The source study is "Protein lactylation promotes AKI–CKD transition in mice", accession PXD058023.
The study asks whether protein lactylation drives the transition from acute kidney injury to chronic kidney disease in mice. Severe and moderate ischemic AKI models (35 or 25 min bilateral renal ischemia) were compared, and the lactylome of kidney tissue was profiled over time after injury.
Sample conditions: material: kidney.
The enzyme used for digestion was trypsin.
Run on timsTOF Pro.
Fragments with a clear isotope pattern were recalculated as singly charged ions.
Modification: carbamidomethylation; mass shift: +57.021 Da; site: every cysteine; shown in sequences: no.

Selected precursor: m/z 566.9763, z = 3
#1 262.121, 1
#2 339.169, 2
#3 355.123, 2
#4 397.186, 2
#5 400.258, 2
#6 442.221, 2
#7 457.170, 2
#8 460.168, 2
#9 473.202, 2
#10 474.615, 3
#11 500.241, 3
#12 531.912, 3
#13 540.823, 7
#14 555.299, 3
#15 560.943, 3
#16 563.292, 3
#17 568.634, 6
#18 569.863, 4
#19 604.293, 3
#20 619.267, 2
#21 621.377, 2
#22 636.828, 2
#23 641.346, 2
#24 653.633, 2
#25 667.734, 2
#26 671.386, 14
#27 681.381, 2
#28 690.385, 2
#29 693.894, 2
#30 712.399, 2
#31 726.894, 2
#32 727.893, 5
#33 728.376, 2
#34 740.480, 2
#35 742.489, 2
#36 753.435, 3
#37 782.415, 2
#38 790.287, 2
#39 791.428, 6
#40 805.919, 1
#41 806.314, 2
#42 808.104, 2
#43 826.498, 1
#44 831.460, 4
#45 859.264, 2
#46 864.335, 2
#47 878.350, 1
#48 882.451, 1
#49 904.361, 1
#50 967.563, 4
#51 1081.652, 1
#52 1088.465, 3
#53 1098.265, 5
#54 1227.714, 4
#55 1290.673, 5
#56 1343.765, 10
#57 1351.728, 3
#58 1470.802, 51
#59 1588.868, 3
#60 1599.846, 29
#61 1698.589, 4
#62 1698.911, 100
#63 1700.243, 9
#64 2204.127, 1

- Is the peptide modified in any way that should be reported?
  The answer is yes: hydroxyisobutyrylation on K7.

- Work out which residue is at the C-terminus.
  Arginine, R.

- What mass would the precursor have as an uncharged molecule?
  1697.907 Da; that is (m/z − 1.00728) times 3.

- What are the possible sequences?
  VEENFLK[hydroxyisobutyryl]LTHVQR [90%]

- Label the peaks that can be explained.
  540.823 -> y8(2+) | 619.267 -> b5 | 671.386 -> y10(2+) | 726.894 -> y11-18(2+) | 753.435 -> y6 | 791.428 -> y12-18(2+) | 967.563 -> y7 | 1227.714 -> y9 | 1470.802 -> y11 | 1599.846 -> y12 | 1698.911 -> precursor

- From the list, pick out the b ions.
  b5.

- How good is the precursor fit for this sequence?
  By calculation the m/z is 566.9773, which means an error of -1.8 ppm.

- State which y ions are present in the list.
  y6, y7, y8, y9, y10, y11 and y12.